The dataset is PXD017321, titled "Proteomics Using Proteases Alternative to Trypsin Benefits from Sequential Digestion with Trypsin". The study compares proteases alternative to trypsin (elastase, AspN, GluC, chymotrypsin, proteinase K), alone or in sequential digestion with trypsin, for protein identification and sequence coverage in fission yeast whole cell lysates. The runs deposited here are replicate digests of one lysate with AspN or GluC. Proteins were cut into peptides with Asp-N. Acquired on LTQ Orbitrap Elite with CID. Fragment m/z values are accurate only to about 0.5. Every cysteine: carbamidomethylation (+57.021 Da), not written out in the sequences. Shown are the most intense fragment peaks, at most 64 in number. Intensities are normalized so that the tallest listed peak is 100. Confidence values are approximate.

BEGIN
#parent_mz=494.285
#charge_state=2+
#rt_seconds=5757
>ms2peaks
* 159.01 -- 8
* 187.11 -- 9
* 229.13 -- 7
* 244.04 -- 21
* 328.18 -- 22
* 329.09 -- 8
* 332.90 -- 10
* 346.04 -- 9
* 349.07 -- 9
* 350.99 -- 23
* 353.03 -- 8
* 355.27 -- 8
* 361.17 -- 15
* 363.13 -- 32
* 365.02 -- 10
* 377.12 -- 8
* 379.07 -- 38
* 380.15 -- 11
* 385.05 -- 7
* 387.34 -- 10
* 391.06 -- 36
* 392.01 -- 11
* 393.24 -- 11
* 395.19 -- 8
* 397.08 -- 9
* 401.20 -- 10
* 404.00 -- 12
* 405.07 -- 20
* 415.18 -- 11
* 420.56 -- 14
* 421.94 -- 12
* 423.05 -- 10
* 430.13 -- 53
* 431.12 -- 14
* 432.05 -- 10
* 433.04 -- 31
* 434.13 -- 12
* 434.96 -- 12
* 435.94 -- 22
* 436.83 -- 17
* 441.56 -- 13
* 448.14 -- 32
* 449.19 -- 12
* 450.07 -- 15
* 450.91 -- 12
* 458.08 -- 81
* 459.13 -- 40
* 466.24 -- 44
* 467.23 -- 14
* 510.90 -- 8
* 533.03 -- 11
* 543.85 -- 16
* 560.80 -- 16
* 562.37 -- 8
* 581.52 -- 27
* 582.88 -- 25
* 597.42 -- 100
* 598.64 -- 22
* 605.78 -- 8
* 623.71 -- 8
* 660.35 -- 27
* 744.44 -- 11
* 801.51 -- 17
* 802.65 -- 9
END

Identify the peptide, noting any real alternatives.
1. DAGFLRPLV [99%]

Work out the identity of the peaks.
* 159.01 = a2
* 187.11 = b2
* 244.04 = b3
* 328.18 = y3
* 391.06 = b4
* 392.01 = b4 isotope
* 401.20 = y7^2
* 597.42 = y5
* 660.35 = b6
* 744.44 = y6
* 801.51 = y7
* 802.65 = y7 isotope